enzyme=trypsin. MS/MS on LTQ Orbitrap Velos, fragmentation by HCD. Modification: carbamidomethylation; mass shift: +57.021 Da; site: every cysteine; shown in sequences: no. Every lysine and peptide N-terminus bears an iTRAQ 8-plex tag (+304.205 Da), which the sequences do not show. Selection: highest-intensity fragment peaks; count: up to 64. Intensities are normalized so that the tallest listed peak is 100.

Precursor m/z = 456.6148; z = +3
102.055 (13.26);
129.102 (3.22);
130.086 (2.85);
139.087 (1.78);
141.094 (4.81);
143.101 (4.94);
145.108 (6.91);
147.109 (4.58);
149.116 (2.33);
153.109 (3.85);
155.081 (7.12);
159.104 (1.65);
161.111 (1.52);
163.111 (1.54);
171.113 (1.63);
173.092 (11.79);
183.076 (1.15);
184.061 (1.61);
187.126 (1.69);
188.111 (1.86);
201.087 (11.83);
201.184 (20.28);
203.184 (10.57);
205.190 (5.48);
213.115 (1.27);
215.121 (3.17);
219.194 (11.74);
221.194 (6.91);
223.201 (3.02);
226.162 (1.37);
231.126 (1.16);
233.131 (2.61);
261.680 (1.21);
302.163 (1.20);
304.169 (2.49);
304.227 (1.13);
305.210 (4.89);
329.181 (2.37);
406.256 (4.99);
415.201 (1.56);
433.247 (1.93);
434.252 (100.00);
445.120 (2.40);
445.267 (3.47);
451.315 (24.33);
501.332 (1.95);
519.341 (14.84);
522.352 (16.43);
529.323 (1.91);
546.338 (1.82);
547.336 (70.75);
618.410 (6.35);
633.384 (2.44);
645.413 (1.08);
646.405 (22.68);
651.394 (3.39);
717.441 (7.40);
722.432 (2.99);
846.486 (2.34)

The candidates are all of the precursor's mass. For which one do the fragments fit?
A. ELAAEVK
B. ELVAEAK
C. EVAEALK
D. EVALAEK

It's B: ELVAEAK.

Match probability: 99%
Fragment matches:
ion	m/z
y1	451.315
y1^2	226.162
y2	522.352
y2^2	261.680
y3	651.394
y4	722.432
b1	434.252
b2	547.336
b3	646.405
b4	717.441
b5	846.486
y3-H2O	633.384
b2-H2O	529.323
a1	406.256
a2	519.341
a3	618.410
internal VA	171.113
internal AE-CO	173.092
internal AE-H2O	183.076
internal AE	201.087
E immonium	102.055
intact tag	305.210